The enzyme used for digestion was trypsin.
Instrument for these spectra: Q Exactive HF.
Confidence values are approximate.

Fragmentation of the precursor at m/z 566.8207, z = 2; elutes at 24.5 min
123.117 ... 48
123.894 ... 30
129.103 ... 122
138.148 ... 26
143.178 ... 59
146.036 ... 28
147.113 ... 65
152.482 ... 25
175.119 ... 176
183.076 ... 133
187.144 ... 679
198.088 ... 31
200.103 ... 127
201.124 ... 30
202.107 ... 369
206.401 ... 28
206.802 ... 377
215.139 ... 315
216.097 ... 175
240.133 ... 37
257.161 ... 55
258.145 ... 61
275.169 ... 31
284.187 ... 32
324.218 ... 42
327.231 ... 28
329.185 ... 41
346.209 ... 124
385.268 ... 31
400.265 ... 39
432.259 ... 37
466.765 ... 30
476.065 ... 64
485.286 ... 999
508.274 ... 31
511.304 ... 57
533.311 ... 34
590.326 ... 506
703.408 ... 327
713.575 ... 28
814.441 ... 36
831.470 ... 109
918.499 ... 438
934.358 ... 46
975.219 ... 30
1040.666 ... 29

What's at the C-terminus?
R, that is, arginine.

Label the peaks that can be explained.
175.119 = y1 | 432.259 = y4 | 533.311 = y5 | 590.326 = y6 | 703.408 = y7 | 831.470 = y8 | 918.499 = y9 | 215.139 = b2 | 257.161 = y2-17 | 814.441 = y8-17 | 187.144 = a2 | 198.088 = int. SQ-18 | 201.124 = int. LS | 216.097 = int. SQ | 240.133 = int. SAV-18 | 258.145 = int. SAV | 329.185 = int. LSQ

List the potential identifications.
TLSQLGTSAVR
Chance of being right: 99%

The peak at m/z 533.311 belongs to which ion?
Ion y5 is the peak at m/z 533.311: the last 5 residues (TSAVR), charge 1+.